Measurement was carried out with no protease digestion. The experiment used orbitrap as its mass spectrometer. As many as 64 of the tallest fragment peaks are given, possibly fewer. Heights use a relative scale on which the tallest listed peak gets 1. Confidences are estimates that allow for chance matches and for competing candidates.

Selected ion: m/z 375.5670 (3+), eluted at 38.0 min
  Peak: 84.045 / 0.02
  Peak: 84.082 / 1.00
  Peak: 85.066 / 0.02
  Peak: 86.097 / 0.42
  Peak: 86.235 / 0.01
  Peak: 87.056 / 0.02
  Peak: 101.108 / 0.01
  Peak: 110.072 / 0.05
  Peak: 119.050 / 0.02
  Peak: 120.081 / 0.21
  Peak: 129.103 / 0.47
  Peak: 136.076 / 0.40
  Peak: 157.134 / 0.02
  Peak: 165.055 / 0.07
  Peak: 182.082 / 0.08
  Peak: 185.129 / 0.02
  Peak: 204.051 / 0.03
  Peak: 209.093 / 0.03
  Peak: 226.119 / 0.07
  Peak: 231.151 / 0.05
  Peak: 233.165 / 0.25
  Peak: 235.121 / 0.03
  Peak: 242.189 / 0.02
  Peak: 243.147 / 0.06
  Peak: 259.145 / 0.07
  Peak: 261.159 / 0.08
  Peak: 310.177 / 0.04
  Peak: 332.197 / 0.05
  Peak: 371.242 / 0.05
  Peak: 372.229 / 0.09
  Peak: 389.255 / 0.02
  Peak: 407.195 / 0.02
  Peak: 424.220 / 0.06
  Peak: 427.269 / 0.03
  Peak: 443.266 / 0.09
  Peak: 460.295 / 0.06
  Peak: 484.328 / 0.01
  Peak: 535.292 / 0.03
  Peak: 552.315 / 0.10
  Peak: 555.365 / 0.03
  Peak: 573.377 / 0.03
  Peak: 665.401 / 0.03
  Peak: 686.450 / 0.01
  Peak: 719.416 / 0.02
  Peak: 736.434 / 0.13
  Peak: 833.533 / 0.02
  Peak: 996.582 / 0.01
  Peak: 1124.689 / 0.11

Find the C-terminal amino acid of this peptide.
Y, tyrosine.

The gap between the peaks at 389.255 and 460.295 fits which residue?
Difference 71.040, in line with alanine (A) (residue mass 71.037).

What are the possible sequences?
1) KFIAIKNKY	99%

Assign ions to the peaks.
84.082 -> imm(K-NH3), 86.097 -> imm(L/I), 87.056 -> imm(N), 101.108 -> a1, 120.081 -> imm(F), 136.076 -> imm(Y), 157.134 -> int IA-CO, 182.082 -> y1, 185.129 -> int IA, 233.165 -> int FI-CO, 242.189 -> int IK, 243.147 -> int KN, 259.145 -> b2-NH3, 261.159 -> int FI, 310.177 -> y2, 332.197 -> int FIA, 371.242 -> b3-H2O, 372.229 -> b3-NH3, 389.255 -> b3, 407.195 -> y3-NH3, 424.220 -> y3, 427.269 -> int AIKN, 443.266 -> b4-NH3, 460.295 -> b4, 484.328 -> int IKNK, 535.292 -> y4-NH3, 552.315 -> y4, 555.365 -> b5-H2O, 573.377 -> b5, 665.401 -> y5, 719.416 -> y6-NH3, 736.434 -> y6, 996.582 -> y8, 1124.689 -> prec

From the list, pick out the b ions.
b3, b4 and b5.

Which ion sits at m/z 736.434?
The peak at m/z 736.434 is y6: the last 6 residues (AIKNKY), charge 1+.

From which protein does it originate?
G2/mitotic-specific cyclin-B2 (CCNB2, O95067), residues 360 to 368.